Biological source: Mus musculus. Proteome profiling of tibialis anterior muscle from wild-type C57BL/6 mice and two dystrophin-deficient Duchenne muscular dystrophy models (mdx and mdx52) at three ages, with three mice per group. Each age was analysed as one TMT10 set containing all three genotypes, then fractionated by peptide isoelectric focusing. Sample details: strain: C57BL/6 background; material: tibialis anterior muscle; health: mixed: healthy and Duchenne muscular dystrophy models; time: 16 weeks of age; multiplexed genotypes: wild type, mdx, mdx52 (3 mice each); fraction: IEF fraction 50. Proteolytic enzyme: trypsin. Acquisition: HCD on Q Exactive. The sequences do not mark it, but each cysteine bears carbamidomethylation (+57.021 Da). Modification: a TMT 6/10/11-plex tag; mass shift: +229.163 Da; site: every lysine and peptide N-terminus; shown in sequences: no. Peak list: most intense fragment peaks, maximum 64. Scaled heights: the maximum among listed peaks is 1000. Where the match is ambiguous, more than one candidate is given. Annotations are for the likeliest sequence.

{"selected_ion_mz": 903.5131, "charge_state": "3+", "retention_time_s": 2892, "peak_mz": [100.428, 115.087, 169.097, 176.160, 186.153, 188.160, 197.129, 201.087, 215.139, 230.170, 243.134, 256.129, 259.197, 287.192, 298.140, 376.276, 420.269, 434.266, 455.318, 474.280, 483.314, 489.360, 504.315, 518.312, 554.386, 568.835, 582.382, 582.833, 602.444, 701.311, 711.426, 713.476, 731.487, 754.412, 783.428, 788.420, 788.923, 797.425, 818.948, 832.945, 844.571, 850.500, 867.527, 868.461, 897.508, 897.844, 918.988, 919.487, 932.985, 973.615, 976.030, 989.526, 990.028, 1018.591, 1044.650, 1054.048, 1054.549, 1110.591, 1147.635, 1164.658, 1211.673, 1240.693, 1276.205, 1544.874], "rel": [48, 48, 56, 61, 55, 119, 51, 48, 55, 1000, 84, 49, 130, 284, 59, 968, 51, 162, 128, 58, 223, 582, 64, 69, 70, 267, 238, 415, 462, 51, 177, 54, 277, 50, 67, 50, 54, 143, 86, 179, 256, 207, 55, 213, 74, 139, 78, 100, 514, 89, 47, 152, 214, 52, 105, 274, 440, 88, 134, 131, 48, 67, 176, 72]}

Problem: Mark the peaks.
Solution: [(376.276, "y1"), (489.360, "y2"), (602.444, "y3"), (731.487, "y4"), (844.571, "y5"), (973.615, "y6"), (1044.650, "y7"), (1544.874, "y13"), (1211.673, "y21 2+"), (287.192, "b1"), (483.314, "b3"), (582.382, "b4"), (711.426, "b5"), (867.527, "b6"), (434.266, "b6 2+"), (518.312, "b8 2+"), (1164.658, "b9"), (582.833, "b9 2+"), (797.425, "b14 2+"), (832.945, "b15 2+"), (868.461, "b16 2+"), (932.985, "b17 2+"), (989.526, "b18 2+"), (1054.048, "b19 2+"), (1110.591, "b20 2+"), (713.476, "y4-H2O"), (850.500, "b6-NH3"), (474.280, "b7-NH3 2+"), (1018.591, "b8-NH3"), (1147.635, "b9-NH3"), (788.420, "b14-H2O 2+"), (259.197, "a1"), (455.318, "a3"), (554.386, "a4"), (897.508, "p-H2O 3+"), (897.844, "p-NH3 3+"), (169.097, "int. PA"), (197.129, "int. PV"), (201.087, "int. AE"), (215.139, "int. EL-CO"), (243.134, "int. EL"), (256.129, "int. PGT"), (298.140, "int. PAE"), (230.170, "whole tag"), (788.923, "b14-H2O 2+ 13C"), (990.028, "b18 2+ 13C"), (1054.549, "b19 2+ 13C")]

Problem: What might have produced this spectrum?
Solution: GPVVERPAEPGTSSAAELELLK (prob. 99%)

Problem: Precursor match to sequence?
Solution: Theoretical m/z = 903.5127, thus error = +0.5 ppm.

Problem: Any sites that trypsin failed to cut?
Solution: The peptide contains none.

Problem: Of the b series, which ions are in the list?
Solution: b1, b3, b4, b5, b6, b8, b9, b14, b15, b16, b17, b18, b19 and b20.

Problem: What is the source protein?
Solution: Xaa-Arg dipeptidase (Pm20d2, A3KG59), residues 2 to 23.